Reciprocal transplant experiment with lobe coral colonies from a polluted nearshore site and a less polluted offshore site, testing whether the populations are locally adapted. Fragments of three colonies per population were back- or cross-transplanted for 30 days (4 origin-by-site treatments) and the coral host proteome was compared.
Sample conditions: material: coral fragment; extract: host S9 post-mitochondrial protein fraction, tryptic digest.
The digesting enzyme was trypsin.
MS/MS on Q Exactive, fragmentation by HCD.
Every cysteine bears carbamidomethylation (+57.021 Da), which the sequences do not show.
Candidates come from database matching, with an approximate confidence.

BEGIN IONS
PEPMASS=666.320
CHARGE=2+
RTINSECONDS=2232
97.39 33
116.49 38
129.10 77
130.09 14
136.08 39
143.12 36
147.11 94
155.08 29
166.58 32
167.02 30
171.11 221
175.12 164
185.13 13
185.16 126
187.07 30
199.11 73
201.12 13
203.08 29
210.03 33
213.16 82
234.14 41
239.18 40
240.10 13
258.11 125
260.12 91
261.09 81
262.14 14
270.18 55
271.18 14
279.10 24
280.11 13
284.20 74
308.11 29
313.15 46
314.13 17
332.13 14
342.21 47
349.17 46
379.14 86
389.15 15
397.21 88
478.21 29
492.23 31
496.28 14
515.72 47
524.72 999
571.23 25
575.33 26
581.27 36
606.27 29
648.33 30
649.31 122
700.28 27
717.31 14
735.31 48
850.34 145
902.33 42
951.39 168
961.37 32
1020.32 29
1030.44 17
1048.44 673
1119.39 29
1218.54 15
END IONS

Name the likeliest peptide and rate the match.
IGIPTDEQESDK
Assignment confidence: 0.99

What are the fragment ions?
147.11,y1+
262.14,y2+
349.17,y3+
478.21,y4+
606.27,y5+
735.31,y6+
850.34,y7+
951.39,y8+
1048.44,y9+
524.72,y9++
581.27,y10++
1218.54,y11+
171.11,b2+
284.20,b3+
129.10,y1-H2O+
130.09,y1-NH3+
717.31,y6-H2O+
1030.44,y9-H2O+
515.72,y9-H2O++
143.12,a2+
199.11,internal PT
240.10,internal EQ-H2O
258.11,internal EQ
314.13,internal PTD
571.23,internal PTDEQ
700.28,internal PTDEQE